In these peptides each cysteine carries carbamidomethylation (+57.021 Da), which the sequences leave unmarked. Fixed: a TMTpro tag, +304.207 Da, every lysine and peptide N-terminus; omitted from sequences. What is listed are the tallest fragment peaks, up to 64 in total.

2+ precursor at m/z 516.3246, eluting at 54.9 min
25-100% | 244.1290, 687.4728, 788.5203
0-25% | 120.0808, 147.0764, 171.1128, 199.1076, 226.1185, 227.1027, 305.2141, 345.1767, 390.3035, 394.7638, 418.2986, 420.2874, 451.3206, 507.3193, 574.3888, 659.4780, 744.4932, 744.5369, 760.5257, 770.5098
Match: LVGITPQ (prob. 98%)
Molecular formula: C41[13C]7H83N9[15N]2O13
Calculated monoisotopic mass: 1030.6347 Da
Mass error: -0.1 ppm
Share of listed intensity explained: 95%
Bonds covered: 5 of 6
From protein: Vacuolar protein sorting-associated protein 8 homolog (Vps8, Q0P5W1)
Location: 626-632
Taxon: Mus musculus
Peak annotations: y1 147.08, int. GI 171.11, int. TP 199.11, y2-18 226.12, y2-17 227.10, y2 244.13, tag ion 305.21, y3 345.18, a1 390.30, b1 418.30, parent-18^2 507.32, b3 574.39, a4 659.48, b4 687.47, a5 760.53, b5-18 770.51, b5 788.52

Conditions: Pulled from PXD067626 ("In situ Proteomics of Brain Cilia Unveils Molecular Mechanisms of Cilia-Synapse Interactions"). Biological source: Mus musculus. Conditions of this sample: extract: streptavidin-enriched biotinylated proteins; fraction: fraction 7. Peptides were generated by digestion with trypsin. Ion dissociation was performed by HCD.